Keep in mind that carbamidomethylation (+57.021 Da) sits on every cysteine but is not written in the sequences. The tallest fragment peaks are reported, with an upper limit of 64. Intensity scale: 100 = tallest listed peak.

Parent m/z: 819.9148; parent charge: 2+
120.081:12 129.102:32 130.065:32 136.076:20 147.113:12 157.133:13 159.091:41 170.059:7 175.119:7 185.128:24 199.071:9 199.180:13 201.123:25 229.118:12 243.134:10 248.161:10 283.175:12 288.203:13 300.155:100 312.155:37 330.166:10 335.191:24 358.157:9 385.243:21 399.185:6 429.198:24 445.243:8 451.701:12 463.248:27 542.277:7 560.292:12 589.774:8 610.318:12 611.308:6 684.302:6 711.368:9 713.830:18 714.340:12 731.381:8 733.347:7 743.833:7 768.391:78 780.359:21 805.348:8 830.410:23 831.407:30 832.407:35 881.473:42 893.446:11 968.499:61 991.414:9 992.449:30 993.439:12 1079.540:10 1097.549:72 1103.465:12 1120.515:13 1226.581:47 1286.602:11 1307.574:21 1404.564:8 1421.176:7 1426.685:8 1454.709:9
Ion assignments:
147.113 → y1
248.161 → y2
335.191 → y3
463.248 → y4
610.318 → y5
711.368 → y6
768.391 → y7
881.473 → y8
968.499 → y9
1097.549 → y10
1226.581 → y11
1454.709 → y13
185.128 → b2
300.155 → b3
542.277 → b5
129.102 → y1-H2O
445.243 → y4-H2O
1079.540 → y10-H2O
157.133 → a2
201.123 → int(SL)
229.118 → int(DL)
243.134 → int(LE)
312.155 → int(ESL-H2O)
330.166 → int(ESL)
429.198 → int(ADLE)
120.081 → F immonium
Proposed peptide: LADLEESLGTFQSTK (prob. 99%)
PTMs: none | Elemental formula: C71H115N17O27 | Calculated mass: 1637.8148 Da | Precursor mass error: +0.1 ppm | Explained intensity: 57% | Protein's organism: Homo sapiens | Residues whose order the peaks leave open: L1-A2

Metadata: Sample species: Homo sapiens. Sample details: material: peripheral blood mononuclear cell nuclear extract; treatment: none (nuclear proteome); extract: nuclear extract, FASP digest; method: label-free, SAX fractionation; fraction: SAX pH 6. Acquired with HCD fragmentation.